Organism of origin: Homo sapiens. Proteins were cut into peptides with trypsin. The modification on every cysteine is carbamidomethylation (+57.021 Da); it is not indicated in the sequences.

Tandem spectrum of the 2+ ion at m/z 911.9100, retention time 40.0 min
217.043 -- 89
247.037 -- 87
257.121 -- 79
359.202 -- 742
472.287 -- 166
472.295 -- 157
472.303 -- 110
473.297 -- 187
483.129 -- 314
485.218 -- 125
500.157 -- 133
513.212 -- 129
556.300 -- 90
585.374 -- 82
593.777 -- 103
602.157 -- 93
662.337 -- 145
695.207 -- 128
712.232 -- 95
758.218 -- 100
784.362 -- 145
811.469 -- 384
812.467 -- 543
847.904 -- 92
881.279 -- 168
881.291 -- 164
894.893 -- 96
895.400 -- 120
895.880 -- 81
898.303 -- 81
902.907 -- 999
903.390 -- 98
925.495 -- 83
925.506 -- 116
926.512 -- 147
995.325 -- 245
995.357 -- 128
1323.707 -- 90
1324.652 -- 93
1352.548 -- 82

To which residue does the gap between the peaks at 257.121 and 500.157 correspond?
That is a gap of 243.036, so it matches tyrosine (Y) with phosphorylation (residue mass 243.030).

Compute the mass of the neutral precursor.
It is 1821.805 Da, since (m/z − 1.00728) × 2 gives that value.

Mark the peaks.
257.121 is b2, 359.202 is y3, 472.287 is y4, 483.129 is b3-NH3, 500.157 is b3, 556.300 is y9 2+, 585.374 is y5, 662.337 is y11 2+, 695.207 is b5-NH3, 712.232 is b5, 811.469 is y7, 881.291 is b6-NH3, 898.303 is b6, 902.907 is prec-H2O 2+, 903.390 is prec-NH3 2+, 925.506 is y8, 995.325 is b7-NH3

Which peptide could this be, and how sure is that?
QQY(ph)PDWNPEILPSR (very strong)

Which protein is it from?
Zinc finger protein 638 (ZNF638, Q14966), residues 459 to 472.

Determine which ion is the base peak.
Ion: prec-H2O 2+. m/z: 902.907. Corresponds to the whole peptide after loss of water.

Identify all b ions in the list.
b2, b3, b5 and b6.

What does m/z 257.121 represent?
The m/z 257.121 peak is b2, meaning the first 2 residues (QQ), charge 1+.